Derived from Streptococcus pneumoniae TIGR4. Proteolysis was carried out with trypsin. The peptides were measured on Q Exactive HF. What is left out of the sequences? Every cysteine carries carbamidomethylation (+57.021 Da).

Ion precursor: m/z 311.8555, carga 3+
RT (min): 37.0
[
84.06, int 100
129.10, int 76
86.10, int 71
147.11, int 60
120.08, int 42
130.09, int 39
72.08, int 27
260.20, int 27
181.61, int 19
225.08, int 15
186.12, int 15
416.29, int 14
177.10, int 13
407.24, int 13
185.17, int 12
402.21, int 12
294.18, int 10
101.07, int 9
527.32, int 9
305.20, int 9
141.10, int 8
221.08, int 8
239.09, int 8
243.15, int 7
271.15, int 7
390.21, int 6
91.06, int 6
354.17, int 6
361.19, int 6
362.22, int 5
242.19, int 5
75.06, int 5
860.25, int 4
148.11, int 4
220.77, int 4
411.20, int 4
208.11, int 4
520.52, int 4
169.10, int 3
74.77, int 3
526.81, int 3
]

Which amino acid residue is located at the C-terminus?
Lysine, K.

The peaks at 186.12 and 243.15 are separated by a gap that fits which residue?
Subtraction gives 57.03, which matches the residue mass of glycine (G) (57.02).

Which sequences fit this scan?
GKGFQGVIK (confidence 99%)

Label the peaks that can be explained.
147.11,y1+
260.20,y2+
416.29,y4+
186.12,b2+
243.15,b3+
390.21,b4+
130.09,y1-NH3+
242.19,y2-H2O+
527.32,y5-NH3+
169.10,b2-NH3+
362.22,a4+
72.08,V immonium
86.10,L/I immonium
101.07,Q immonium
120.08,F immonium

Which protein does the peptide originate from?
Large ribosomal subunit protein uL3 (rplC, Q97SV5), residues 114 to 122.

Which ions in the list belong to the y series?
y1, y2 and y4.

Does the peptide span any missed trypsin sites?
1; cleavage was missed after K2.

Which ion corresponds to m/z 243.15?
Assignment for m/z 243.15: b3+, i.e. the first 3 residues (GKG), charge 1+.